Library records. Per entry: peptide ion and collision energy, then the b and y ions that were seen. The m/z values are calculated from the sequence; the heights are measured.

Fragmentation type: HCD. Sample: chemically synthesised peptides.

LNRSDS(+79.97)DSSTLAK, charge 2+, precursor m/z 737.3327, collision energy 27
147.113/77 <y1>
218.150/100 <y2>
331.234/21 <y3>
384.235/15 <b3>
432.282/19 <y4>
572.219/15 <b10(2+)>
586.294/54 <b5>
606.346/58 <y6>
623.769/24 <y11(2+)>
628.761/14 <b11(2+)>
664.280/15 <b12(2+)>
721.373/38 <y7>
868.320/47 <b7>
888.371/33 <y8>
1143.431/13 <b10>
1256.516/38 <b11>
1327.553/60 <b12>

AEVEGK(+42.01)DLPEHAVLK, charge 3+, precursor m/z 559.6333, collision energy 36
147.113/24 <y1>
201.087/88 <b2>
260.197/21 <y2>
284.184/1 <y5(2+)>
300.155/12 <b3>
359.265/6 <y3>
397.232/20 <y7(2+)>
429.198/1 <b4>
430.302/14 <y4>
453.774/5 <y8(2+)>
511.287/3 <y9(2+)>
567.361/19 <y5>
596.340/6 <y10(2+)>
624.851/18 <y11(2+)>
689.372/6 <y12(2+)>
696.404/8 <y6>
738.906/5 <y13(2+)>
793.457/100 <y7>
906.541/21 <y8>
1021.568/37 <y9>
1191.673/2 <y10>
1248.695/12 <y11>

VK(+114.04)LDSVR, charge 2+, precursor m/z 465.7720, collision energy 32
175.119/9 <y1>
274.187/2 <y2>
342.214/4 <b2>
361.219/21 <y3>
416.238/18 <y6(2+)>
455.298/1 <b3>
476.246/26 <y4>
589.330/100 <y5>
657.357/1 <b5>
831.468/30 <y6>